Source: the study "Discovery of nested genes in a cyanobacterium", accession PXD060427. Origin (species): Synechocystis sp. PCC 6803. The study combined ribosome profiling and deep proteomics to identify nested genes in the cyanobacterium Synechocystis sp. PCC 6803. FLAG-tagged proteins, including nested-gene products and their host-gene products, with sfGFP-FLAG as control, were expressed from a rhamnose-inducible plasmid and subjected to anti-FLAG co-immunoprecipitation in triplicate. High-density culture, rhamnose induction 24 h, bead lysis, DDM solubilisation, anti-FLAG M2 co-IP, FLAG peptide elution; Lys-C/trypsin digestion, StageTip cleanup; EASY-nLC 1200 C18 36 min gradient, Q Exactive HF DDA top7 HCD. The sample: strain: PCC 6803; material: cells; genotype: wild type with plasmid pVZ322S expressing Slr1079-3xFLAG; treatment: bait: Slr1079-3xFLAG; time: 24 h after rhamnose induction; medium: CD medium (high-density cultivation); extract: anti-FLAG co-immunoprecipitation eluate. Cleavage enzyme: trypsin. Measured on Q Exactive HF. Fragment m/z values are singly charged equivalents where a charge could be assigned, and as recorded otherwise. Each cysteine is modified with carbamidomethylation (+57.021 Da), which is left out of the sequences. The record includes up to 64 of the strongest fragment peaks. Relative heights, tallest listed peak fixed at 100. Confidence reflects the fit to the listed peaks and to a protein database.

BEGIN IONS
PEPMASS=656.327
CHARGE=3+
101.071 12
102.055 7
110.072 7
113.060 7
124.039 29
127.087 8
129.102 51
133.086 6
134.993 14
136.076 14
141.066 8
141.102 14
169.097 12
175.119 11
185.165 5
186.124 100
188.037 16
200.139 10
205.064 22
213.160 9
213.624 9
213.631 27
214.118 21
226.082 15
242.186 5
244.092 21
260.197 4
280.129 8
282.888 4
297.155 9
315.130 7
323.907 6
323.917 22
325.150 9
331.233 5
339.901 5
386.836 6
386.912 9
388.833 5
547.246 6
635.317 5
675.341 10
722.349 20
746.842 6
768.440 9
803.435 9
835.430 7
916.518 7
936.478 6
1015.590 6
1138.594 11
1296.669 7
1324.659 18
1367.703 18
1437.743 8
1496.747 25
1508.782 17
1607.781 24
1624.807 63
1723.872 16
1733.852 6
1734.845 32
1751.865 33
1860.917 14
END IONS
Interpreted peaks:
175.119: y1 +R
768.440: y6
1296.669: y10
1367.703: y11 +A
1496.747: y12 +E
1624.807: y13 +Q
1723.872: y14 +V
244.092: b2 +EN
1607.781: y13-NH3
226.082: b2-H2O
325.150: b3-H2O
102.055: a1
315.130: internal EAN
101.071: imm(Q)
136.076: imm(Y)
Candidates:
#1 ENVQEANREELGFYIR 90%
Modified residues: none
Theoretical neutral mass: 1965.9545 Da
Matched intensity: 27%
Bond coverage: 7 of 15
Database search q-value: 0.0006
Source protein: Glucose-1-phosphate adenylyltransferase (glgC, P52415)
Position in protein: 406-421
Order not fixed by the main ion series: E1-N2, N7-E10, L11-I15